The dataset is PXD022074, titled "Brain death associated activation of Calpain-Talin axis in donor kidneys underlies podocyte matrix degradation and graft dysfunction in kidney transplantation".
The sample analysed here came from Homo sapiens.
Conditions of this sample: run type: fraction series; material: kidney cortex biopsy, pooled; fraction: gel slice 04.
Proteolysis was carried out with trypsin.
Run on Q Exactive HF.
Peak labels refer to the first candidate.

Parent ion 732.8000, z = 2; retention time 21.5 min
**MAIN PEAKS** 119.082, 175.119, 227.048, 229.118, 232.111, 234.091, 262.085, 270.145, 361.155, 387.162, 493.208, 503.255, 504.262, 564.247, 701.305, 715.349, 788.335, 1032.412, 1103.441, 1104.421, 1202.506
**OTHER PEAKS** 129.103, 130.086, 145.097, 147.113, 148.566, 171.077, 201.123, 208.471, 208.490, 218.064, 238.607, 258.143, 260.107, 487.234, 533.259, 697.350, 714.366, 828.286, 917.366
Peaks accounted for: 147.11 y1 +K; 493.21 y4 +GC(+57.02)E; 564.25 y5 +A; 701.31 y6 +H; 788.34 y7 +S; 917.37 y8 +E; 1032.41 y9 +D; 1103.44 y10 +A; 1202.51 y11 +V; 262.09 b2 +TC(+57.02); 361.16 b3 +V; 129.10 y1-H2O; 130.09 y1-NH3; 258.14 y2-H2O; 234.09 a2; 232.11 internal-C(+57.02)V-CO; 260.11 internal-C(+57.02)V
Likeliest peptide: TC(+57.02)VADESHAGC(+57.02)EK isolated at M+1
Est. probability: 90%
Next best: LSC(+57.02)SPQDEDEER, 5%
Elemental formula: C56H90N18O24S2; Intensity explained: 47%; Bonds covered: 9 of 12; Measured neutral mass: 1463.585 Da (M+1 peak)